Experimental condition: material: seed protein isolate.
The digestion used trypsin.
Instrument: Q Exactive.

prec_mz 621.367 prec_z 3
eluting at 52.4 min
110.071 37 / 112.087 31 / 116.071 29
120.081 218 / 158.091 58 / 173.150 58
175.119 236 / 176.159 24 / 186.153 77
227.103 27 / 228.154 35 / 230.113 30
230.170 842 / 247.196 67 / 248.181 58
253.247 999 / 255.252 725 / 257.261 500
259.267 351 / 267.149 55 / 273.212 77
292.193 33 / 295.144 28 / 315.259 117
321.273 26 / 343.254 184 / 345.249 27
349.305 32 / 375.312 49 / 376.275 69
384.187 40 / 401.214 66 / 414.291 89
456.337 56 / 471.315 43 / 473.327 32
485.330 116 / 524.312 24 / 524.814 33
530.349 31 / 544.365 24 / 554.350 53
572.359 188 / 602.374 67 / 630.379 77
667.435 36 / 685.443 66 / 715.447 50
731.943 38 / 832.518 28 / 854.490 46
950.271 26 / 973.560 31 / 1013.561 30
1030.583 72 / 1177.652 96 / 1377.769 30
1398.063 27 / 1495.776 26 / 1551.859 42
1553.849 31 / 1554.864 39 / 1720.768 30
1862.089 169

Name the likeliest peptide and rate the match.
[TMT6plex]-LAASLFGGSAK[TMT6plex]PER
Estimated probability: 99%

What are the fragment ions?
[(230.17, "whole tag"), (175.12, "y1"), (120.08, "F immonium"), (572.36, "b4"), (343.25, "b1"), (1862.09, "prec"), (315.26, "a1"), (485.33, "b3"), (1177.65, "y9"), (414.29, "b2"), (1030.58, "y8"), (685.44, "b5"), (401.21, "y3"), (158.09, "y1-17"), (554.35, "b4-18"), (384.19, "y3-17"), (667.44, "b5-18"), (112.09, "R-17 immonium"), (973.56, "y7"), (1013.56, "y8-17"), (1377.77, "y11"), (230.11, "internal AAS"), (832.52, "b6"), (544.37, "a4")]

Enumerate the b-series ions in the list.
b1, b2, b3, b4, b5 and b6.

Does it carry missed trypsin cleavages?
No site was missed.

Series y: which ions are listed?
y1, y3, y7, y8, y9 and y11.